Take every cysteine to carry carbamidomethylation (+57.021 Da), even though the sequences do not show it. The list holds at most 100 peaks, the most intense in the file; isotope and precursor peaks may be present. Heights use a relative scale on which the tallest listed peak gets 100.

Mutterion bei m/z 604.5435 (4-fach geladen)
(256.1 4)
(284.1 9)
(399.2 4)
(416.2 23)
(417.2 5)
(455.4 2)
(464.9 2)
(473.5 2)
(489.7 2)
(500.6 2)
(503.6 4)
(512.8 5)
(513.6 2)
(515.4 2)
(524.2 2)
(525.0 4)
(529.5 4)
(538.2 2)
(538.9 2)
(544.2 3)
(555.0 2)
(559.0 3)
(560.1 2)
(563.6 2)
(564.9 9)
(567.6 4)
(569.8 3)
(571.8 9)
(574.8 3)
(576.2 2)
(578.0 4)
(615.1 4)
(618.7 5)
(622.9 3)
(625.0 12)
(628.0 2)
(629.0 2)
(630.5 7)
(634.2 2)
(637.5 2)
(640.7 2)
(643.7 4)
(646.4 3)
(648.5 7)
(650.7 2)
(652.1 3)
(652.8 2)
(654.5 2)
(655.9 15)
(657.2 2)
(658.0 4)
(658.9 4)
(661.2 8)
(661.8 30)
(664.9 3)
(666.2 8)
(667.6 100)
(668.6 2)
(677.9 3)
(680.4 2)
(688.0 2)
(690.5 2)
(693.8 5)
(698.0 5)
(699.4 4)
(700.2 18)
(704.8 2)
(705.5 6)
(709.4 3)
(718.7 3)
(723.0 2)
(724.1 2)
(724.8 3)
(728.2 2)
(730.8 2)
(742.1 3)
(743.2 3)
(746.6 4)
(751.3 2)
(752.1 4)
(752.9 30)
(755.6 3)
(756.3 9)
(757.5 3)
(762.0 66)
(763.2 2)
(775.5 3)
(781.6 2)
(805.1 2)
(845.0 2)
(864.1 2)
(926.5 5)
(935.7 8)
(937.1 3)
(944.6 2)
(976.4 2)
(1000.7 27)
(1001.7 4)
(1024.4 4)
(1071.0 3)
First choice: DYHIWHTAPSTGKTYLQPWN 0.98
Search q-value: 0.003
Protein match: Uba3-binding protein but2 (but2, P87167)
Protein's organism: Schizosaccharomyces pombe
Observed mass: 2414.145 Da
Peak identities:
416.2 y3 or b3
544.2 y4
625.0 b16³⁺
667.6 y17³⁺ or b17³⁺
762.0 b19³⁺
1000.7 y17²⁺ or b17²⁺
1024.4 b8

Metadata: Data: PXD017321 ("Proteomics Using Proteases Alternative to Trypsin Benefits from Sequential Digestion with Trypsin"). The sample was obtained from Schizosaccharomyces pombe OY26. The sample: strain: oy26; material: whole cell lysate; extract: in-gel digest with AspN. The protease used was Asp-N. These are CID spectra acquired on LTQ Orbitrap Elite. MS2 resolution: low (0.5 m/z tolerance).